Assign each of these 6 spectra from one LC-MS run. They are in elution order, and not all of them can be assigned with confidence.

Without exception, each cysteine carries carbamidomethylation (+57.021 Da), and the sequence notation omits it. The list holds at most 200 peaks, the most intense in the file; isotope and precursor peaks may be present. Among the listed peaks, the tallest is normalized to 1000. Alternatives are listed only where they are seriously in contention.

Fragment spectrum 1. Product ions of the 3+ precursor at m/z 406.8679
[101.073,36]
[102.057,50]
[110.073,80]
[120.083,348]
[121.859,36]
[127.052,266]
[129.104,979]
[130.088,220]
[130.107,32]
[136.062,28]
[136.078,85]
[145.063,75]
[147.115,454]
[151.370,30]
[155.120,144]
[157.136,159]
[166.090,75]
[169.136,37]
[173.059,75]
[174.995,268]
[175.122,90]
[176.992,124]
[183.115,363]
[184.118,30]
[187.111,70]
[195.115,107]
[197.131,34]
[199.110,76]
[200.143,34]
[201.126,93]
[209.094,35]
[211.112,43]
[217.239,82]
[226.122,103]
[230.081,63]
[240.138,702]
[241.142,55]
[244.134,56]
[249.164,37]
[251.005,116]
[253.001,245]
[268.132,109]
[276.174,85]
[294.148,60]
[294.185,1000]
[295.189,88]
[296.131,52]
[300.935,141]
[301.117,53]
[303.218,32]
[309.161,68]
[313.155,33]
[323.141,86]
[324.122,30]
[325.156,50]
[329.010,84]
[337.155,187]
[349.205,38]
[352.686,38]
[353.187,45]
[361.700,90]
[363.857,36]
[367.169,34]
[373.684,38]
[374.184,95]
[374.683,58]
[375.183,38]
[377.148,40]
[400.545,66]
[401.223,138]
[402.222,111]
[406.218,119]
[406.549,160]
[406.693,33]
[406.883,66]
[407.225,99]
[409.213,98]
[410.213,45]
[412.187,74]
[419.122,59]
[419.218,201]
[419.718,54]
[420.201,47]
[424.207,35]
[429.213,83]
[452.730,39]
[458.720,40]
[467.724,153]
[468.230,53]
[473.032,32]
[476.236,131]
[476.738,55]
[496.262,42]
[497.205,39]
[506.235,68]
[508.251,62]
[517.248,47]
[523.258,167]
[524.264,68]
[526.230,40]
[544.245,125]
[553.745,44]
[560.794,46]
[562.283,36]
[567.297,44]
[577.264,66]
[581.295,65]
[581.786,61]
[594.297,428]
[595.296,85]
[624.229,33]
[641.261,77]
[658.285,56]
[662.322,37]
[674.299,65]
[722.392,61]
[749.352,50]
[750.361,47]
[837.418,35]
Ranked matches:
* GD(-h2o)INDKANDFK [0.70]
Ions assigned: 120.083 = imm(F), 127.052 = a2, 129.104 = y1-H2O, 130.088 = y1-NH3, 130.107 = y1-H2O isotope, 147.115 = y1, 240.138 = a3, 241.142 = a3 isotope, 268.132 = b3, 276.174 = y2-H2O, 294.185 = y2, 295.189 = y2 isotope, 301.117 = int(AND), 313.155 = b6++, 325.156 = int(D(-h2o)IN), 353.187 = y6-NH3++, 361.700 = y6++, 377.148 = int(NDF), 409.213 = y3, 410.213 = y3 isotope, 419.218 = y7++, 419.718 = y7++ isotope, 429.213 = int(NDKA), 467.724 = y8-NH3++, 468.230 = y8-NH3++ isotope, 476.236 = y8++, 476.738 = y8++ isotope, 497.205 = b5, 506.235 = y4-NH3, 523.258 = y4, 524.264 = y4 isotope, 577.264 = y5-NH3, 594.297 = y5, 595.296 = y5 isotope, 722.392 = y6, 837.418 = y7

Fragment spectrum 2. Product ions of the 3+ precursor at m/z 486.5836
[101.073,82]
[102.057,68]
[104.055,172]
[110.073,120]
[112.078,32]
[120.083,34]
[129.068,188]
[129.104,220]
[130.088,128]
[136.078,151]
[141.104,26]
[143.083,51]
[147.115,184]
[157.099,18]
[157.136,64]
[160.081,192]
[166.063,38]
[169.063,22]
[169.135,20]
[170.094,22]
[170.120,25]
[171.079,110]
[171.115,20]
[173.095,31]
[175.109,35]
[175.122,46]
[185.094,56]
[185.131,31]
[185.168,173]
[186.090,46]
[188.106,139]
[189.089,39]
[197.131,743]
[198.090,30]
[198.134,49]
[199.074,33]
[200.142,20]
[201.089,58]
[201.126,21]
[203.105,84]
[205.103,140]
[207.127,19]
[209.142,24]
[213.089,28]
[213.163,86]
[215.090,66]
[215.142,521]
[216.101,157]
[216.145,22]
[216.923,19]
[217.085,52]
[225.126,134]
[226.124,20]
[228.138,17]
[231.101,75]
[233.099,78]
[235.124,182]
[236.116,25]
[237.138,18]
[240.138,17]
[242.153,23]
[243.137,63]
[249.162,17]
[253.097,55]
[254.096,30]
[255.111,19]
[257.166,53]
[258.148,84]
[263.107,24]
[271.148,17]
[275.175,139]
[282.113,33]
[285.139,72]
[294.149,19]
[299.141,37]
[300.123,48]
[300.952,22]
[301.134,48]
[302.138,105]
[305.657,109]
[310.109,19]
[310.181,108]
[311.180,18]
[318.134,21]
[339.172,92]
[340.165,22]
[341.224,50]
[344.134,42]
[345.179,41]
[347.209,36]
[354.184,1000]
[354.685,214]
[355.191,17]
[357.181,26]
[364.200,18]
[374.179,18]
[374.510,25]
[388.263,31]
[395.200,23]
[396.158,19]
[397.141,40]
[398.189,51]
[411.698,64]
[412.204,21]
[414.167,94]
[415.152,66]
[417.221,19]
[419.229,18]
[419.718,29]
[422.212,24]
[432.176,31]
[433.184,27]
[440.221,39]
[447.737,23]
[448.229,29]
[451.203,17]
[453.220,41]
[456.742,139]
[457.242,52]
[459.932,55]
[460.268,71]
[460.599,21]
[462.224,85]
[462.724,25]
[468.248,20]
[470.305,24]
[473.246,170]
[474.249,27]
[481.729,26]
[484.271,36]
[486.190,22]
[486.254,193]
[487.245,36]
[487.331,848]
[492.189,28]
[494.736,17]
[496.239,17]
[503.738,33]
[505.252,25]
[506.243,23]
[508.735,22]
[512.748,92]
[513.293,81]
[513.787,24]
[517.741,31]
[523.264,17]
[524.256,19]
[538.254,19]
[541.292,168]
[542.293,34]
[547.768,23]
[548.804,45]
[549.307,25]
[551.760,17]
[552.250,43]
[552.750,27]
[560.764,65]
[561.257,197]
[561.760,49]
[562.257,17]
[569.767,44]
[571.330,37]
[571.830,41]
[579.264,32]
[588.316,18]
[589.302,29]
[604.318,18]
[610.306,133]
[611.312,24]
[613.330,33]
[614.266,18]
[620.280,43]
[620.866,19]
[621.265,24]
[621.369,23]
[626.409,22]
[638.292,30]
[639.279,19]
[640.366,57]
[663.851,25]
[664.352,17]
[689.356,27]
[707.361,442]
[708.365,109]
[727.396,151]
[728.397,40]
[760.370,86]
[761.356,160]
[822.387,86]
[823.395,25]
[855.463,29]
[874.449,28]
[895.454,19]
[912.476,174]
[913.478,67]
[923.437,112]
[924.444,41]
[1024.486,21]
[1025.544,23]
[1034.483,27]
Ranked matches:
* MTEAIGQSVGHTAR [0.90]
Error: +13.5 ppm
Matched intensity: 15%
Backbone bonds with an ion: 11 of 13
Ions assigned: 101.073 = imm(Q), 102.057 = imm(E), 104.055 = imm(M), 110.073 = imm(H), 175.122 = y1, 205.103 = a2, 215.090 = b2-H2O, 233.099 = b2, 271.148 = y5++, 344.134 = b3-H2O, 347.209 = y3, 364.200 = y7++, 419.229 = y8-H2O++, 419.718 = y8-NH3++, 447.737 = y9-H2O++, 448.229 = y9-NH3++, 456.742 = y9++, 457.242 = y9++ isotope, 484.271 = y4, 541.292 = y5, 542.293 = y5 isotope, 548.804 = y11++, 549.307 = y11++ isotope, 604.318 = y12-H2O++, 613.330 = y12++, 640.366 = y6, 663.851 = y13++, 664.352 = y13++ isotope, 727.396 = y7, 728.397 = y7 isotope, 855.463 = y8, 895.454 = y9-NH3, 912.476 = y9, 913.478 = y9 isotope

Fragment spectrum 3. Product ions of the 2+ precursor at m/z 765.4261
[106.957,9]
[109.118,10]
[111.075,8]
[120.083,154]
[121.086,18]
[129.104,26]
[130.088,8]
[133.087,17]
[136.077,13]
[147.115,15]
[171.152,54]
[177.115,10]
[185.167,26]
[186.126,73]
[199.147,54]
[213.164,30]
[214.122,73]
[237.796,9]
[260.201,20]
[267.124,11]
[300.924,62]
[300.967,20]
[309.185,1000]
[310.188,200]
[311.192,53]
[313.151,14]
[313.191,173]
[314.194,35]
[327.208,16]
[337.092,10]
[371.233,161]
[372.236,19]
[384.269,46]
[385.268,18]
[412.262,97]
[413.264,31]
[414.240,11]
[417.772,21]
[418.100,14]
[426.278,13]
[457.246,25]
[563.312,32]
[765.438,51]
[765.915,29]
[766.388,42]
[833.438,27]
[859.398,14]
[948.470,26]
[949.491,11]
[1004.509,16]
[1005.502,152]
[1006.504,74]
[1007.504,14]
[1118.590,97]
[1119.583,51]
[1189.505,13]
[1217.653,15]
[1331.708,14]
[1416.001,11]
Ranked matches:
* VVNVIGN(deam)GNVSTDIK [0.95]
Error: +18.3 ppm
Matched intensity: 30%
Backbone bonds with an ion: 8 of 14
Protein match: DNA-directed RNA polymerase subunit beta (rpoB, A0AAW8RC42)
Ions assigned: 129.104 = y1-H2O, 130.088 = y1-NH3, 147.115 = y1, 171.152 = a2, 199.147 = b2, 260.201 = y2, 313.191 = b3, 314.194 = b3 isotope, 327.208 = int(NVI), 384.269 = a4, 412.262 = b4, 413.264 = b4 isotope, 426.278 = int(VNVI), 563.312 = y5, 948.470 = y9, 1005.502 = y10, 1006.504 = y10 isotope, 1007.504 = y10 2nd isotope, 1118.590 = y11, 1217.653 = y12, 1331.708 = y13

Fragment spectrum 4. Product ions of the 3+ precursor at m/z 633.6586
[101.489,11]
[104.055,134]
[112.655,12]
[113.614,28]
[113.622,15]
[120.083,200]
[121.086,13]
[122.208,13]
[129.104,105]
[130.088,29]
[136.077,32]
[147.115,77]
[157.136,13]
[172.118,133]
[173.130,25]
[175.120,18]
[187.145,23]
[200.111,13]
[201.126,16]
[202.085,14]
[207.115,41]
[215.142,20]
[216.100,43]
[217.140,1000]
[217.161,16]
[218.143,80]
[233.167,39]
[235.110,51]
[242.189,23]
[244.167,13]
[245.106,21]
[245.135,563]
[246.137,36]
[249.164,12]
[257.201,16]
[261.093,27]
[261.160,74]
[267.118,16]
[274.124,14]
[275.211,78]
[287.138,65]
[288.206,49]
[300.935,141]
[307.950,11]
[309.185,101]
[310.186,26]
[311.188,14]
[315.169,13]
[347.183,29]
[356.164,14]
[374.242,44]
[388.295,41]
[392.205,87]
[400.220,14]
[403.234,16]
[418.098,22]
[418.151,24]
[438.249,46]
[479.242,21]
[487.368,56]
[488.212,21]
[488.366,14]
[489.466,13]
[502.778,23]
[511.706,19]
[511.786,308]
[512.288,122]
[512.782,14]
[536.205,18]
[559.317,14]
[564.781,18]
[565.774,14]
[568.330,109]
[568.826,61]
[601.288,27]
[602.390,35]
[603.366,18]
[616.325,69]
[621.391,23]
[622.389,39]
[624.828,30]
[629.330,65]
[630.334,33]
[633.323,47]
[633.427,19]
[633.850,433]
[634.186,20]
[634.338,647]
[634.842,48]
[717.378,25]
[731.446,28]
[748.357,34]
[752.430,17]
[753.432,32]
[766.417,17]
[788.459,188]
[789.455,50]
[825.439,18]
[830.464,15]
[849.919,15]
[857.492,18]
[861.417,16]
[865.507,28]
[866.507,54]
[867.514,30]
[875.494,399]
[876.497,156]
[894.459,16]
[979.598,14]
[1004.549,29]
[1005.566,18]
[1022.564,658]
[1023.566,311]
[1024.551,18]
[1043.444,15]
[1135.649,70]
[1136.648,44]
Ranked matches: none found

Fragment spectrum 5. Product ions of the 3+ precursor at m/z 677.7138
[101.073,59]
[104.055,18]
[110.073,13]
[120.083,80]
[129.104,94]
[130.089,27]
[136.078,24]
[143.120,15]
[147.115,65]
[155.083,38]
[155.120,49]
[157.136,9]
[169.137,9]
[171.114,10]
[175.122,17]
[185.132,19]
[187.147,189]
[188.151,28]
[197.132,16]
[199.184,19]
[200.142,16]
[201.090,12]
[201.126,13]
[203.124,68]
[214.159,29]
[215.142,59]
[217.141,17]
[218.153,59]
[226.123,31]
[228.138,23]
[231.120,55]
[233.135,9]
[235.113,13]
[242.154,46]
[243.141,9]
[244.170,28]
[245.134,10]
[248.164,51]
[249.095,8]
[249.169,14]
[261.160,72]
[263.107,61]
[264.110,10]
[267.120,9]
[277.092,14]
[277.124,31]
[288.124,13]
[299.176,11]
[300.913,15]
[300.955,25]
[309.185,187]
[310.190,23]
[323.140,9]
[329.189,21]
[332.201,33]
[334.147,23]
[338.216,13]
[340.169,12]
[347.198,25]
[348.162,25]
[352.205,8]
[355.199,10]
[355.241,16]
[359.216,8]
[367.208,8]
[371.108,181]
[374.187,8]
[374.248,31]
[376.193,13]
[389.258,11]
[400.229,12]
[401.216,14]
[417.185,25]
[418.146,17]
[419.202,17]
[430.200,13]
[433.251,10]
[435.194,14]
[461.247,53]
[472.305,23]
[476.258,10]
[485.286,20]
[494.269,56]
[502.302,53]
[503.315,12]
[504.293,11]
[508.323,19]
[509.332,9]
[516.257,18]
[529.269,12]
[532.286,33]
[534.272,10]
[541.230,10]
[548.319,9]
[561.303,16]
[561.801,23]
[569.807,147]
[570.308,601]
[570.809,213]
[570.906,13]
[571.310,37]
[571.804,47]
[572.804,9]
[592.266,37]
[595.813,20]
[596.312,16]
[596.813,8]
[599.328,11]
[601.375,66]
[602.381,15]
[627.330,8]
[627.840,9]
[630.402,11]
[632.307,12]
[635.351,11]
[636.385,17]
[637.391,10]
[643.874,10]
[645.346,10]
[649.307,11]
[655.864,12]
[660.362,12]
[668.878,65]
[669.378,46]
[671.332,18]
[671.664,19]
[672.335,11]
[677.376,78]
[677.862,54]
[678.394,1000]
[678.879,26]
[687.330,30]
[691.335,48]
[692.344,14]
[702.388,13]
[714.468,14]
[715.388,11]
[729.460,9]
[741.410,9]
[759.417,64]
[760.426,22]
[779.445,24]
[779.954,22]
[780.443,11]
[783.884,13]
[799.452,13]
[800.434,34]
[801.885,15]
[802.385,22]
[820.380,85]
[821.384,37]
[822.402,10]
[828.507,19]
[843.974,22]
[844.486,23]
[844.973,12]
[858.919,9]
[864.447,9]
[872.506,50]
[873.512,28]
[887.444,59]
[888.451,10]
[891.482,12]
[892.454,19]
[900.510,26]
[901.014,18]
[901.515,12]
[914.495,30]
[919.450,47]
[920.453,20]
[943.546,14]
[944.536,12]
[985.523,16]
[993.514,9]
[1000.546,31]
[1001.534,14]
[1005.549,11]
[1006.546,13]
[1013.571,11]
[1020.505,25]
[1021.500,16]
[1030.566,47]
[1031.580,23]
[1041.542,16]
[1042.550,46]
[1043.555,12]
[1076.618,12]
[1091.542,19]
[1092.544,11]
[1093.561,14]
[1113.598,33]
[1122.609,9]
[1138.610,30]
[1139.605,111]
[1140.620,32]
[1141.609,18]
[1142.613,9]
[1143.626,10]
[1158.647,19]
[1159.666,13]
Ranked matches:
* KVMIETGIQSDNLVQINK as its M+1 isotope [0.90]
Matched intensity: 13%
Backbone bonds with an ion: 12 of 17
Ions assigned: 101.073 = imm(Q), 104.055 = imm(M), 129.104 = y1-H2O, 130.089 = y1-NH3, 147.115 = y1, 228.138 = b4-NH3++, 243.141 = y4-NH3++, 261.160 = y2, 359.216 = b3, 374.248 = y3, 472.305 = b4, 502.302 = y4, 601.375 = y5, 602.381 = y5 isotope, 655.864 = y12-H2O++, 677.376 = p+++, 714.468 = y6, 715.388 = b13++, 741.410 = b7-H2O, 759.417 = b7, 760.426 = b7 isotope, 828.507 = y7, 872.506 = b8, 873.512 = b8 isotope, 1030.566 = y9, 1141.609 = y10-NH3, 1142.613 = y10-NH3 isotope, 1143.626 = y10-NH3 2nd isotope

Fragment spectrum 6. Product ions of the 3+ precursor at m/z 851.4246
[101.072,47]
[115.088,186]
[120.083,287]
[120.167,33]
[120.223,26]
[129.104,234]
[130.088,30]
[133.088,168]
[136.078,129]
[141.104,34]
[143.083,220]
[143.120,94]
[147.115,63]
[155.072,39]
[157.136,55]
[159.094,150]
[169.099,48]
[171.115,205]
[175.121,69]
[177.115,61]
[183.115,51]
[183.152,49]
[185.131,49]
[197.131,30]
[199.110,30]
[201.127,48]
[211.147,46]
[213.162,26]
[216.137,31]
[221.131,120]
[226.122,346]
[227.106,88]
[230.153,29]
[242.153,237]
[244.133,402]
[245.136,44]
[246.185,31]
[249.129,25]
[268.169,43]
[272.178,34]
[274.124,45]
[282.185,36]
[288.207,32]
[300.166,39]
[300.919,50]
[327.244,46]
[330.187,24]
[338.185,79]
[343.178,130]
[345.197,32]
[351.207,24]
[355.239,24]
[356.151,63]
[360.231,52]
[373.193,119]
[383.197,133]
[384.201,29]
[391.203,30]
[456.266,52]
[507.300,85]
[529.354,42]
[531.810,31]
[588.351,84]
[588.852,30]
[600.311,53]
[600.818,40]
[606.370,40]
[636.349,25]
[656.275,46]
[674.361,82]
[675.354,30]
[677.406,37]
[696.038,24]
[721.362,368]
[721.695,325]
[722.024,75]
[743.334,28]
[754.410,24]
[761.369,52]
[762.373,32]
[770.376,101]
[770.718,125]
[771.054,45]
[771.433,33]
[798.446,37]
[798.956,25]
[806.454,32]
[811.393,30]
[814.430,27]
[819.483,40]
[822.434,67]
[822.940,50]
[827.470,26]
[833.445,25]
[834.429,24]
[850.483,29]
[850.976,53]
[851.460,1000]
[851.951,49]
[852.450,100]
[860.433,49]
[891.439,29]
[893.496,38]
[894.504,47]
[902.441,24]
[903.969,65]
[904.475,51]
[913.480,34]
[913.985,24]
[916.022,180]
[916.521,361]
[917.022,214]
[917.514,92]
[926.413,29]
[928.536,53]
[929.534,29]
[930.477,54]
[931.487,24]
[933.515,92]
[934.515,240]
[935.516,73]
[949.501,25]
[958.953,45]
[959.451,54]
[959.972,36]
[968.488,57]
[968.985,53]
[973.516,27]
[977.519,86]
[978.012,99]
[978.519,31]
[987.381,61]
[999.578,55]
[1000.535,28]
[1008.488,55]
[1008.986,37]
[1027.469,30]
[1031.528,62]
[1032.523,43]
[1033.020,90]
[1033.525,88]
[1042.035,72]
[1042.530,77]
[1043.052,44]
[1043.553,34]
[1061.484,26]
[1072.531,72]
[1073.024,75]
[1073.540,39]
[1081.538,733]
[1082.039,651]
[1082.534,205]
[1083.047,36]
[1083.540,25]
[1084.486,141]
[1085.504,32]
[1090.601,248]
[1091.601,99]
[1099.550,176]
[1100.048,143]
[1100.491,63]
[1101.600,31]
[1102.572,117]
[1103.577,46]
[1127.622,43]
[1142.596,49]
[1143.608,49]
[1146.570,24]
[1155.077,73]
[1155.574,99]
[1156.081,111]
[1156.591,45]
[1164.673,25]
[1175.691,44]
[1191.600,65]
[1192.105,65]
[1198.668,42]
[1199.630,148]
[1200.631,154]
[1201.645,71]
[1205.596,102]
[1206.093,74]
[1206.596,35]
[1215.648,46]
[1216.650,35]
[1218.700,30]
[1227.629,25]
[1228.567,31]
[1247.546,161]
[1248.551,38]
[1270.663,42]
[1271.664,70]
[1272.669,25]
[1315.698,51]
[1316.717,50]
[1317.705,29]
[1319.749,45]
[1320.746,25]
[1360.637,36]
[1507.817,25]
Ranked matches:
* (carb)-VTFPEEYHSEDLKGAEAVFNVK [0.90]
Error: +11.3 ppm
Matched intensity: 40%
Backbone bonds with an ion: 17 of 21
Protein match: Trigger factor (tig, A0A4R9CHU2)
Ions assigned: 115.088 = a1, 120.083 = imm(F), 129.104 = y1-H2O, 130.088 = y1-NH3, 136.078 = imm(Y), 143.083 = b1, 147.115 = y1, 216.137 = a2, 226.122 = b2-H2O, 244.133 = b2, 245.136 = b2 isotope, 246.185 = y2, 356.151 = int(PEE), 360.231 = y3, 373.193 = b3-H2O, 391.203 = b3, 507.300 = y4, 531.810 = y10++, 588.351 = y11++, 588.852 = y11++ isotope, 606.370 = y5, 656.275 = int(PEEYH), 677.406 = y6, 721.362 = y19+++, 721.695 = y19+++ isotope, 722.024 = y19+++ 2nd isotope, 806.454 = y7, 822.434 = y15++, 822.940 = y15++ isotope, 903.969 = y16++, 904.475 = y16++ isotope, 934.515 = y9, 935.516 = y9 isotope, 959.972 = y17-NH3++, 968.488 = y17++, 968.985 = y17++ isotope, 1033.020 = y18++, 1033.525 = y18++ isotope, 1072.531 = y19-H2O++, 1073.024 = y19-H2O++ isotope, 1081.538 = y19++, 1082.039 = y19++ isotope, 1082.534 = y19++ 2nd isotope, 1146.570 = y20-NH3++, 1155.077 = y20++, 1155.574 = y20++ isotope, 1156.081 = y20++ 2nd isotope, 1156.591 = y20++ 3rd isotope, 1175.691 = y11, 1205.596 = y21++, 1206.093 = y21++ isotope, 1206.596 = y21++ 2nd isotope

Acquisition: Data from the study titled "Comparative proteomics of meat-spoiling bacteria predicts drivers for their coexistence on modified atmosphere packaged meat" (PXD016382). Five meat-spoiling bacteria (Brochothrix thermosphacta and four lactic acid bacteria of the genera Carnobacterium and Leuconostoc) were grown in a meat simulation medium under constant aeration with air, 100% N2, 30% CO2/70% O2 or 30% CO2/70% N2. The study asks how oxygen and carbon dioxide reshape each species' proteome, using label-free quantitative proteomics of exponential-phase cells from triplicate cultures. Sample details: material: bacterial cells; medium: meat simulation medium; time: exponential growth phase. The proteins had been digested by trypsin. These are HCD spectra acquired on Q Exactive HF-X.